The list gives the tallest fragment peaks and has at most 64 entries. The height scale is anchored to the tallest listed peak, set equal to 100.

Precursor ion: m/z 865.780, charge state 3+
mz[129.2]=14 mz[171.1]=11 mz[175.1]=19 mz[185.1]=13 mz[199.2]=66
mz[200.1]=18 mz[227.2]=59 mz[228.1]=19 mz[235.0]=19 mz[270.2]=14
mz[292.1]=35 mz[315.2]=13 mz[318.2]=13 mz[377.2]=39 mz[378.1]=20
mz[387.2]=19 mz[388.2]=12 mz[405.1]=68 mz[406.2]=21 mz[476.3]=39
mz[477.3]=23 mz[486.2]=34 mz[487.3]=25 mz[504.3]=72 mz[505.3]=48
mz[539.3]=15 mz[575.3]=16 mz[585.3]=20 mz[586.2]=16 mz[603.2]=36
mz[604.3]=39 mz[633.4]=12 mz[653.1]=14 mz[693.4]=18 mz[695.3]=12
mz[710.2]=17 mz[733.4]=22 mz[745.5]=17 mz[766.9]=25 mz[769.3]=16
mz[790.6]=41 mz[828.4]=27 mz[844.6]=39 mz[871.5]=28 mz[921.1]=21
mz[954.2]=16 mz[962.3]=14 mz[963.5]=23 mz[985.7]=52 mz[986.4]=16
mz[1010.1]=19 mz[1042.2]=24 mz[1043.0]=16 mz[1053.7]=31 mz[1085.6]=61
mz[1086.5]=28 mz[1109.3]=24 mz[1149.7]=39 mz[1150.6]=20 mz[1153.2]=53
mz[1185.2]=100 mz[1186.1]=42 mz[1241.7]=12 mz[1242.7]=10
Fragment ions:
- y1, 175.1
- y5, 653.1
- y6, 710.2
- y7²⁺, 405.1
- y14²⁺, 871.5
- y15²⁺, 921.1
- y16²⁺, 985.7
- y17²⁺, 1042.2
- y17³⁺, 695.3
- y18²⁺, 1085.6
- y19²⁺, 1149.7
- y19³⁺, 766.9
- y20²⁺, 1185.2
- y21²⁺, 1241.7
- y21³⁺, 828.4
- b2, 227.2
- b14²⁺, 844.6
- a2, 199.2
- a3, 270.2
Putative peptide: ILAQSIEVYQRKEEVVGAEM[Oxidation]MR
Confidence: low
Competing matches: ILAQSIEVYQRKEEVVGAEMM[Oxidation]R [low]
Same sequence; the site is what is uncertain.

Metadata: Peptides were generated by digestion with trypsin. The instrument was Orbitrap Fusion, and the fragmentation method was HCD. MS2 resolution: low (0.5 m/z tolerance).